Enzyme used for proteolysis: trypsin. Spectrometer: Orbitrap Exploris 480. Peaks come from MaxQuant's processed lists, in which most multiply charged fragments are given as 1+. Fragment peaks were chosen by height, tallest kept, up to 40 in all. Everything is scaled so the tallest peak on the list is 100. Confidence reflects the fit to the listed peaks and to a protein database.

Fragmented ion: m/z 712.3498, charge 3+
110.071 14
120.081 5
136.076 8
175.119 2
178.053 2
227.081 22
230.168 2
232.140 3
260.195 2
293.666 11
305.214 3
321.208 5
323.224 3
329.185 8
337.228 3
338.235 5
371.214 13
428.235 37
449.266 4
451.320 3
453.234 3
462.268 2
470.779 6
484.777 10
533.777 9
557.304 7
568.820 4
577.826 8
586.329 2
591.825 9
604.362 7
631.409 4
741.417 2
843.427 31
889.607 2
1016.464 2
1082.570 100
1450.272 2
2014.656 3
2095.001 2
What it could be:
#1 [+304.2071]-GSHAADLYDASADLPDGR: fairly high
Elemental formula: C84[13C]7H140N24[15N]2O33
Calculated mass: 2134.0252 Da
Explained intensity: 26%
Backbone bonds with an ion: 8 of 17
Precursor neutral mass: 2134.028 Da
Order taken from the database: G1-S2, A5-D6, L7-Y8, D9-D13, L14-D16
Explained peaks:
110.071 14 imm. H
120.081 5 unassigned
136.076 8 imm. Y
175.119 2 y1
178.053 2 unassigned
227.081 22 unassigned
230.168 2 unassigned
232.140 3 y2
260.195 2 unassigned
293.666 11 b3 2+
305.214 3 cleaved tag
321.208 5 unassigned
323.224 3 unassigned
329.185 8 b4 2+
337.228 3 unassigned
338.235 5 unassigned
371.214 13 unassigned
428.235 37 unassigned
449.266 4 b2
451.320 3 unassigned
453.234 3 unassigned
462.268 2 unassigned
470.779 6 unassigned
484.777 10 unassigned
533.777 9 unassigned
557.304 7 y5
568.820 4 unassigned
577.826 8 unassigned
586.329 2 b3
591.825 9 unassigned
604.362 7 unassigned
631.409 4 unassigned
741.417 2 unassigned
843.427 31 b6
889.607 2 unassigned
1016.464 2 y10
1082.570 100 unassigned
1450.272 2 unassigned
2014.656 3 unassigned
2095.001 2 unassigned